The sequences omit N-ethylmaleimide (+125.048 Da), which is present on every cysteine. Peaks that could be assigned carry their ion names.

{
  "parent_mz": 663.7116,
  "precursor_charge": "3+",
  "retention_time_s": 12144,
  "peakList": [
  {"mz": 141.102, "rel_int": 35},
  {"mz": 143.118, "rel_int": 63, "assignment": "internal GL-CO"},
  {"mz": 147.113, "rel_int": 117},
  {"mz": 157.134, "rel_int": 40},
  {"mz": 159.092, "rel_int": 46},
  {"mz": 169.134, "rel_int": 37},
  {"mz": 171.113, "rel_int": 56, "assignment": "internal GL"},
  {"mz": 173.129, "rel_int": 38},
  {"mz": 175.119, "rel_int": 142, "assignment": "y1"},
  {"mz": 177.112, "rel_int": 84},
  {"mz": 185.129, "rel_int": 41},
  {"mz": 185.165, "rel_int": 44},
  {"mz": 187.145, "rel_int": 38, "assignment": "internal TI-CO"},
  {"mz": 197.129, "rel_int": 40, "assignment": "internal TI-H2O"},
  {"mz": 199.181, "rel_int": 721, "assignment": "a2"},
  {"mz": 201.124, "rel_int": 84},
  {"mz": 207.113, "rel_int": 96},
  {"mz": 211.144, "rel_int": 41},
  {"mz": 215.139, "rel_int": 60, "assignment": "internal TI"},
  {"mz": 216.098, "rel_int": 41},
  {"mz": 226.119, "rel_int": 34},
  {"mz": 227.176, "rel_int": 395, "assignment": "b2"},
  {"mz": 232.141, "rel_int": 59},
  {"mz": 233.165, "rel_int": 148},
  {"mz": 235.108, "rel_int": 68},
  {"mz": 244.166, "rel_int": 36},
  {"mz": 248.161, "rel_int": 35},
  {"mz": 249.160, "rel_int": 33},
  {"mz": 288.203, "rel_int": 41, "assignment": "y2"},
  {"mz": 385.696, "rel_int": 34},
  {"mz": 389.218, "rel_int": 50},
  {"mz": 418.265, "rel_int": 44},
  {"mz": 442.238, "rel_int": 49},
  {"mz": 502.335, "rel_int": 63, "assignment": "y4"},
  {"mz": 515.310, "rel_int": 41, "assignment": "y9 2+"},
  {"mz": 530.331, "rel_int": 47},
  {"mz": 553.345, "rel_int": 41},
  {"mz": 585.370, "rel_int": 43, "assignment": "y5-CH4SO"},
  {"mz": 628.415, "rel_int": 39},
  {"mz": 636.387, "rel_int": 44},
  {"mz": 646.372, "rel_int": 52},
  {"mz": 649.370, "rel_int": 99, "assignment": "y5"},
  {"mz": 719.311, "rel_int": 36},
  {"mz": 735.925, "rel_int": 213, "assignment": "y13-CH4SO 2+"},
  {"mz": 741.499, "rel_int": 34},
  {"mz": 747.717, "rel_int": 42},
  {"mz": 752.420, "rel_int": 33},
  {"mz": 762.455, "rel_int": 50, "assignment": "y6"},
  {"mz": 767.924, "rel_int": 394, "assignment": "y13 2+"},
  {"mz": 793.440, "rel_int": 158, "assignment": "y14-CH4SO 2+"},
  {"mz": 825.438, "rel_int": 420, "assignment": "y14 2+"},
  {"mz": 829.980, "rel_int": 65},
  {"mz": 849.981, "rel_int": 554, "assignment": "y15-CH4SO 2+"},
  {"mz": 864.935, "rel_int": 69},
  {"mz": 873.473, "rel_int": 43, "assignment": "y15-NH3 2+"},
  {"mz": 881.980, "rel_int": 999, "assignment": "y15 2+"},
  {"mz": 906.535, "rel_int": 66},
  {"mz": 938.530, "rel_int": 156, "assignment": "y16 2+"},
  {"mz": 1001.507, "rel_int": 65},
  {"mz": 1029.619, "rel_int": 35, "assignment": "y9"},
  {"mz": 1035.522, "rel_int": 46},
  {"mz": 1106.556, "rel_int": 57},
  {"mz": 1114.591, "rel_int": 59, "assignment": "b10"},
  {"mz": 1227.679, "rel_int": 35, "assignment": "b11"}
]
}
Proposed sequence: LLLN(deam)GERYPGLIM(ox)TIIR (confidence 99%)
PTMs: deamidation on N4 and oxidation on M13
Monoisotopic mass: 1988.1129 Da
Error: +0.1 ppm
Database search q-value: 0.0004
Source protein: Coatomer subunit beta (betaCOP, P45437)
Protein positions: 46-62
Neutral mass: 1988.113 Da
Order not shown by the fragments: G5-Y8, P9-G10, T14-I15

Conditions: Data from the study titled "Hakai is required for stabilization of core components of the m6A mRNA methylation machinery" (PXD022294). The sample analysed here came from Drosophila melanogaster. Recorded for this sample: strain: S2R+; material: cells; genotype: control knockdown (lacZ dsRNA). The digesting enzyme was trypsin. MS/MS on Q Exactive Plus, fragmentation by HCD.